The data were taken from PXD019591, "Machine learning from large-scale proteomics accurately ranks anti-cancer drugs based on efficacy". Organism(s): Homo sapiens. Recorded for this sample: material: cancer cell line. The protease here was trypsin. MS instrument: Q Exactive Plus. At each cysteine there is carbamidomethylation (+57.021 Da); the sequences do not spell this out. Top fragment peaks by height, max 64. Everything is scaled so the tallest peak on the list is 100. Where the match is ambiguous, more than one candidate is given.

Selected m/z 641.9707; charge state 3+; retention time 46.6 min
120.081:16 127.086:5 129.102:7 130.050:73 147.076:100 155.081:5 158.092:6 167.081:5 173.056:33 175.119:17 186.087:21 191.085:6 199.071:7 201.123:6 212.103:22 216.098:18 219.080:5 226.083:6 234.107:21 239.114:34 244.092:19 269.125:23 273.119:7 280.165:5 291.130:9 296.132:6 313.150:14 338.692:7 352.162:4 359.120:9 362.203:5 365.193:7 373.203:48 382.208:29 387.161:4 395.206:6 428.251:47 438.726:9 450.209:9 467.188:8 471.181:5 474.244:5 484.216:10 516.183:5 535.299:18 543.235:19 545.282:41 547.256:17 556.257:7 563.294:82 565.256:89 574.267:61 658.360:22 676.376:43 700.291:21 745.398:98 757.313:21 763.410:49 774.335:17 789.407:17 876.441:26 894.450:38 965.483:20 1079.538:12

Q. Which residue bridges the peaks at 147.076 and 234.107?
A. The step is 87.031; serine (S) has residue mass 87.032 and matches it.

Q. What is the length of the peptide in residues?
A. Length: 20 residues.

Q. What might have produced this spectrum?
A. HTGPGILSMANAGPNTNGSQ
Chance of being right: 99%

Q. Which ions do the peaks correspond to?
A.
mz,ion
147.08,y1
745.40,b8-18
563.29,b6
130.05,y1-17
763.41,b8
373.20,b8-18^2
676.38,b7
545.28,b6-18
894.45,b9
239.11,b2
382.21,b8^2
876.44,b9-18
269.13,int(GPN)
658.36,b7-18
212.10,int(PN)
234.11,y2
700.29,y7-17
186.09,int(AN)
757.31,y8-17
965.48,b10
535.30,a6
216.10,y2-18
774.34,y8
313.15,int(PNT)
1079.54,b11
484.22,int(PNTNG)
450.21,b5
291.13,y3
438.73,b9-18^2
273.12,y3-18
338.69,b7^2
158.09,int(AN-28)
201.12,int(LS)
296.13,b3
191.09,int(SM-28)
127.09,int(GP-28)
219.08,int(SM)
155.08,int(GP)
474.24,b10-18^2
387.16,y4-18

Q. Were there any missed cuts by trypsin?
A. There are none.